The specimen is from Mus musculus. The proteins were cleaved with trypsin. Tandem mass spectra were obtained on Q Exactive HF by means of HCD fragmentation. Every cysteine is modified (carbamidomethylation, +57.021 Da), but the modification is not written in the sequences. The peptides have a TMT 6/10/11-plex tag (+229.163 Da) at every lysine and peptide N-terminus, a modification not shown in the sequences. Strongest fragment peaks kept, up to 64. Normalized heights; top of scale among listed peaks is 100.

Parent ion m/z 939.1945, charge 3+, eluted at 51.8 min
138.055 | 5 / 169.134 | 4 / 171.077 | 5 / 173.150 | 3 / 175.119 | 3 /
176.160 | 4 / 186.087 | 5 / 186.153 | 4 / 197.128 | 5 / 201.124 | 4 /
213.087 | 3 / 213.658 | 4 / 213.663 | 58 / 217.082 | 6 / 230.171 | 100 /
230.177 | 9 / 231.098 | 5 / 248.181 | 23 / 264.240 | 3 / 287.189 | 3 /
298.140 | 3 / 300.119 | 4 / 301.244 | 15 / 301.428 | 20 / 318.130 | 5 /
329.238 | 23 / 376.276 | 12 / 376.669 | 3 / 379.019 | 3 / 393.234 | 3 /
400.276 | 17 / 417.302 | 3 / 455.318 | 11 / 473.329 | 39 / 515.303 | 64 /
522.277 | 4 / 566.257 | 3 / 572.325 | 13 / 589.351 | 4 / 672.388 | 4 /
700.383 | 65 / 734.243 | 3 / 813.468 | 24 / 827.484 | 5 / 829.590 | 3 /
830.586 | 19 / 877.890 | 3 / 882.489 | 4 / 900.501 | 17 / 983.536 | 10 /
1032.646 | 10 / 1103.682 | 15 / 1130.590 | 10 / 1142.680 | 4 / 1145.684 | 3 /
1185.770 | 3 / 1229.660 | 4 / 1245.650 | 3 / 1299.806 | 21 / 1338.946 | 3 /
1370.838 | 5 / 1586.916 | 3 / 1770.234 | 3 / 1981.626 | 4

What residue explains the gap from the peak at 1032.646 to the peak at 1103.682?
For a gap of 71.036, the match is alanine (A), with residue mass 71.037.

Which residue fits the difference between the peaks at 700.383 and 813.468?
Between the peaks lies a gap of 113.085, matching leucine or isoleucine (L/I), for which the residue mass is 113.084.

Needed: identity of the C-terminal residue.
It is lysine (K).

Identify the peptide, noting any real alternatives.
VADGQISTEVSEAPVASDKPK
Estimated confidence: very high
Other candidates: -

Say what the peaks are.
376.276 y1 | 473.329 y2 | 830.586 y3 | 1032.646 y5 | 1103.682 y6 | 1299.806 y8 | 1370.838 y9 | 1586.916 y11 | 329.238 b1 | 400.276 b2 | 515.303 b3 | 572.325 b4 | 700.383 b5 | 813.468 b6 | 900.501 b7 | 1130.590 b9 | 1229.660 b10 | 455.318 y2-H2O | 882.489 b7-H2O | 983.536 b8-H2O | 301.244 a1 | 672.388 a5 | 169.134 PV-CO internal | 186.087 GQ internal | 197.128 PV internal | 201.124 IS internal | 213.087 TE-H2O internal | 217.082 SE internal | 231.098 TE internal | 298.140 EAP internal | 300.119 STE-H2O internal | 318.130 STE internal | 827.484 PVASDK internal | 230.171 cleaved tag

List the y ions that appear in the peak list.
y1, y2, y3, y5, y6, y8, y9 and y11.